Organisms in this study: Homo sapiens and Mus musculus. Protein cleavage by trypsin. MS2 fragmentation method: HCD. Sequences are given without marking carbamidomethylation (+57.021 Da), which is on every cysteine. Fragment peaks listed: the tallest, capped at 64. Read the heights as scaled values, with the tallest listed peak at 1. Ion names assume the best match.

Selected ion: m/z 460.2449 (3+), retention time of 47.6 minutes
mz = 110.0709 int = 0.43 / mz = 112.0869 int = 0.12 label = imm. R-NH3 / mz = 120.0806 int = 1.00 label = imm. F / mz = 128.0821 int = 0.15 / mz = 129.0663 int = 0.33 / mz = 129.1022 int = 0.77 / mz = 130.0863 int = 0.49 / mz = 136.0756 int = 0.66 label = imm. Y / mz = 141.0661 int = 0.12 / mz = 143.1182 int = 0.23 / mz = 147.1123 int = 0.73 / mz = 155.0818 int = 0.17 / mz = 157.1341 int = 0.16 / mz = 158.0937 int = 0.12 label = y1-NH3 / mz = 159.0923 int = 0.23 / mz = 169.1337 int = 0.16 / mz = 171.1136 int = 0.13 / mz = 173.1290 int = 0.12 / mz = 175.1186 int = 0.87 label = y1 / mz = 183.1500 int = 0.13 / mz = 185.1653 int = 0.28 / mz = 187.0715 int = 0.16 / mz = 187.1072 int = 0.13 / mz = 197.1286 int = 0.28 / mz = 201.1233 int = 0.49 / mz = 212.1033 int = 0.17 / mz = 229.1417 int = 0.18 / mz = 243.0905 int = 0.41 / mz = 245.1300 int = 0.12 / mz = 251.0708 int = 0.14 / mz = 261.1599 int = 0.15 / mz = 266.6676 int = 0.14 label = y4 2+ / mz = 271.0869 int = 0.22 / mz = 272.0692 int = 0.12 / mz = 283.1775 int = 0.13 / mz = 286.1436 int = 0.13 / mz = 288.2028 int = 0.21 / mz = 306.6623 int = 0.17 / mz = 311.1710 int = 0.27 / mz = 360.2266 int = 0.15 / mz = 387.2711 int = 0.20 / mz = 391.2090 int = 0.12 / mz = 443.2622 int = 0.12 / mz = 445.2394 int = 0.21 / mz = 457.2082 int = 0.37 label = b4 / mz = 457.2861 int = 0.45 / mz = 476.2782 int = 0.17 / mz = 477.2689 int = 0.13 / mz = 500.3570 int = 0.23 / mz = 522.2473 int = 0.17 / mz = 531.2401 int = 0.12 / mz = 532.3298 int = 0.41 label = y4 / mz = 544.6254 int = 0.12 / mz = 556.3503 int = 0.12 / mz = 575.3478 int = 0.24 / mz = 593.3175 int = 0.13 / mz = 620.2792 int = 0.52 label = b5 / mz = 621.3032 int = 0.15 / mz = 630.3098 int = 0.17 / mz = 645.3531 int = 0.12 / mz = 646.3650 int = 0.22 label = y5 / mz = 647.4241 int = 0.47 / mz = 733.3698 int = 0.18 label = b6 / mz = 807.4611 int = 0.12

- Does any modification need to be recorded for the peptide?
  No modifications to list.

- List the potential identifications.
  NRADYLNPLFR (confidence 98%)

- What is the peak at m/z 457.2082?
  m/z 457.2082: b4, the first 4 residues (NRAD), charge 1+.

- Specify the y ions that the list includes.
  y1, y4 and y5.